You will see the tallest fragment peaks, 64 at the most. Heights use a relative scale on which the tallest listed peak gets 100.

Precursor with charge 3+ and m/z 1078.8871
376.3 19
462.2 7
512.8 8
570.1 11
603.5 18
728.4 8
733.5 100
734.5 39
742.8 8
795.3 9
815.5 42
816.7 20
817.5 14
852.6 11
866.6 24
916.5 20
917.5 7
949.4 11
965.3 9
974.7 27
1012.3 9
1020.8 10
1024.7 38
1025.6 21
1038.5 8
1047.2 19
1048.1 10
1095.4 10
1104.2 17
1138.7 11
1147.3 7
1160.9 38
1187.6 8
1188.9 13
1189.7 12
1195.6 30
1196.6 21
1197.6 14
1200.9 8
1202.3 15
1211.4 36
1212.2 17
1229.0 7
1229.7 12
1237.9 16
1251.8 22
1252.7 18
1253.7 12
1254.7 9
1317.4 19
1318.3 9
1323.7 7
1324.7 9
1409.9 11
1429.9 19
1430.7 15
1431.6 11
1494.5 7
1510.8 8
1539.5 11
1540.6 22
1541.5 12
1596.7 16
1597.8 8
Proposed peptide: [TMT6plex]-MTPSGYTLDQC[Carbamidomethyl]IQTGVDNPGHPFIK[TMT6plex], 99%
Molecular formula: C137[13C]8H226N34[15N]2O43S2
Monoisotopic mass: 3233.6255 Da
Mass error: +4.3 ppm
Share of listed intensity explained: 41%
Bonds covered: 11 of 24
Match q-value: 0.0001
Source protein: Creatine kinase S-type, mitochondrial (Ckmt2, Q6P8J7)
Position in protein: 80-104
Species: Mus musculus
Measured neutral mass: 3233.639 Da
Residues the ladder does not order: M1-T2, P3-Y6, T7-D9, C11-I12, G15-D17, P19-H21, P22-I24
Labelled peaks: y4 733.5, y4 isotope 734.5, y7 1024.7, b9 1195.6, b6 866.6, b21++ 1251.8, y7 isotope 1025.6, b9 isotope 1196.6, y1 376.3, b12 1596.7, y8 1138.7, y8++ 570.1, b7-H2O 949.4, y5-H2O 852.6, y11 1409.9, y16++ 1020.8, y7++ 512.8, b12 isotope 1597.8, y12 1510.8, b10 1323.7, b2 462.2

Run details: Species sampled: Mus musculus. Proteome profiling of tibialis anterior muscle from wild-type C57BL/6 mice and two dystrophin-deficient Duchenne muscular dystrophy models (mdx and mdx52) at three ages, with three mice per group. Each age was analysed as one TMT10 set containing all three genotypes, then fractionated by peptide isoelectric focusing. The sample: strain: C57BL/6 background; material: tibialis anterior muscle; health: mixed: healthy and Duchenne muscular dystrophy models; time: 80 weeks of age; multiplexed genotypes: wild type, mdx, mdx52 (3 mice each). Digestion was done with trypsin. Instrument: Q Exactive; fragmentation: CID. Fragment m/z values are accurate only to about 0.5.